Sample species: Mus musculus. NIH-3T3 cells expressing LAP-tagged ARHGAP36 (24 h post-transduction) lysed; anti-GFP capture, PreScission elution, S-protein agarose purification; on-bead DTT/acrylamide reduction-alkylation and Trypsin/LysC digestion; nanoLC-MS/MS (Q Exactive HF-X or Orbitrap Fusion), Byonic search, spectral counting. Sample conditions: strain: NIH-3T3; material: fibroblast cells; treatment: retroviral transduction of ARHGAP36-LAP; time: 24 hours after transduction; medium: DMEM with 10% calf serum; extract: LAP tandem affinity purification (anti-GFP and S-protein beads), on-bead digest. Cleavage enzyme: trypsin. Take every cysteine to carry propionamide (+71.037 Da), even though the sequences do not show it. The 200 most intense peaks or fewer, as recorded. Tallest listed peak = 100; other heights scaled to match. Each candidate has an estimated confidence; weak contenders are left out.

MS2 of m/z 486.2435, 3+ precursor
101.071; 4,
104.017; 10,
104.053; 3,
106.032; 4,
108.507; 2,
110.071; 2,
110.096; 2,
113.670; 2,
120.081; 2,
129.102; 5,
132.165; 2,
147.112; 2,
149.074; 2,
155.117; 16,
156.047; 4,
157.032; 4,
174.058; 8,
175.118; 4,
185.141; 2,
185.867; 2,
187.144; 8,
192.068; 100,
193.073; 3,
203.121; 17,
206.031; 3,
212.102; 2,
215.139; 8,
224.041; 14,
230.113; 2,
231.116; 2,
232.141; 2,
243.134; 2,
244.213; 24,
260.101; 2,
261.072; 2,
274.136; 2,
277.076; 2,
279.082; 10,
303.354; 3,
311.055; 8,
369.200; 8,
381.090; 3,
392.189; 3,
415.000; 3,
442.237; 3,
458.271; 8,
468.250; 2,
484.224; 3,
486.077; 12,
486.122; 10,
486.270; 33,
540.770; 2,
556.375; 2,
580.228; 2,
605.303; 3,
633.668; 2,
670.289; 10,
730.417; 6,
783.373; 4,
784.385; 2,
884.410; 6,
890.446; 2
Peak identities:
m/z 175.118: y1
m/z 232.141: y2
m/z 369.200: y3
m/z 484.224: y4
m/z 670.289: y6
m/z 783.373: y7
m/z 392.189: y7^2+
m/z 884.410: y8
m/z 231.116: b2
m/z 540.770: y10-18^2+
m/z 605.303: y11-17^2+
m/z 203.121: a2
m/z 101.071: Imm-Q
m/z 104.053: Imm-M
m/z 110.071: Imm-H
Likeliest peptide: VMQTLTLGEDHGR
Reliability: very high, 99%
Modified residues: none; Monoisotopic mass: 1455.7140 Da; Precursor mass error: -3.7 ppm; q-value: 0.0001; Protein: Proliferation marker protein Ki-67 (Mki67, E9PVX6); Location: 2345-2357; Taxon: Mus musculus; Precursor neutral mass: 1455.709 Da